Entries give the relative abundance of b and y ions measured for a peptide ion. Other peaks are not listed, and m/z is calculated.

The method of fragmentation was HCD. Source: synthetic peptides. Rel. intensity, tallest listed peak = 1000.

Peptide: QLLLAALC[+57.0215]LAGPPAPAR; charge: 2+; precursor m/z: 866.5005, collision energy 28
175.119/100 y1
242.150/290 b2
343.209/210 y3
355.234/490 b3
468.318/130 b4
511.299/30 y5
539.355/100 b5
608.352/910 y6
610.392/270 b6
665.373/1000 y7
723.476/120 b7
736.410/460 y8
849.494/330 y9
883.507/170 b8
1009.525/710 y10
1067.628/110 b10
1122.609/520 y11
1124.650/110 b11
1193.646/610 y12
1264.683/670 y13
1377.767/360 y14
1490.851/160 y15

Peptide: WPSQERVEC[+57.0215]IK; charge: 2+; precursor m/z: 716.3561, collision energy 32
147.113/240 y1
260.197/80 y2
284.139/60 b2
371.171/50 b3
420.228/120 y3
499.230/10 b4
506.746/20 b8^2
531.274/20 y8^2
549.270/50 y4
574.790/120 y9^2
586.761/130 b9^2
623.316/1000 y10^2
643.303/50 b10^2
648.339/30 y5
784.374/20 b6
804.440/50 y6
883.442/20 b7
933.482/50 y7
1012.485/80 b8
1061.541/90 y8
1148.573/310 y9
1172.515/70 b9
1245.626/290 y10
1285.599/70 b10

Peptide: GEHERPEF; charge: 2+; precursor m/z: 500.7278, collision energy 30
166.086/50 y1
187.071/60 b2
324.130/100 b3
392.182/70 y3
407.696/1000 y6^2
418.188/120 b7^2
453.173/30 b4
472.217/50 y7^2
548.283/120 y4
609.274/80 b5
677.325/330 y5
814.384/190 y6
835.369/40 b7

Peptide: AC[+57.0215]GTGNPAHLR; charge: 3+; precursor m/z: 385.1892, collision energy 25
175.119/90 y1
213.135/40 y3^2
232.075/340 b2
288.203/120 y2
297.180/470 y5^2
354.201/70 y6^2
382.712/210 y7^2
425.262/440 y3
433.236/170 y8^2
461.746/880 y9^2
496.299/130 y4
541.762/180 y10^2
561.209/90 b6
593.352/1000 y5
707.395/60 y6
764.416/200 y7
865.464/10 y8

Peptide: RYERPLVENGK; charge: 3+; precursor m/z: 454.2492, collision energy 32
147.113/300 y1
204.134/260 y2
303.161/320 b4^2
318.177/150 y3
320.172/60 b2
378.716/50 y7^2
408.230/170 b6^2
447.220/90 y4
456.767/20 y8^2
457.764/320 b7^2
521.288/30 y9^2
522.285/1000 b8^2
546.288/150 y5
579.307/760 b9^2
602.820/70 y10^2
605.315/50 b4
607.817/970 b10^2
659.372/40 y6
756.425/100 y7

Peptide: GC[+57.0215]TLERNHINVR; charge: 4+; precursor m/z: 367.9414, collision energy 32
175.119/580 y1
218.059/100 b2
274.187/150 y2
303.511/30 y7^3
319.690/80 y5^2
346.525/70 y8^3
376.712/30 y6^2
384.220/230 y9^3
388.230/1000 y3
399.193/90 b10^3
417.902/150 y10^3
454.762/160 y7^2
501.314/480 y4
519.284/660 y8^2
575.826/530 y9^2
626.349/110 y10^2
638.373/70 y5
752.416/110 y6

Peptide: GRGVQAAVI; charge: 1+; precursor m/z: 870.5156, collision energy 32
214.130/847 b2
370.220/706 b4
498.278/376 b5
501.303/188 y5
569.315/412 b6
640.353/647 b7
739.421/1000 b8

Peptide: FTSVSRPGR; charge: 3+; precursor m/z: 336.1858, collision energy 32
175.119/640 y1
243.151/30 y4^2
249.123/50 b2
286.667/130 y5^2
329.193/560 y3
336.201/180 y6^2
379.717/980 y7^2
430.241/1000 y8^2
485.294/20 y4
572.326/80 y5
758.427/20 y7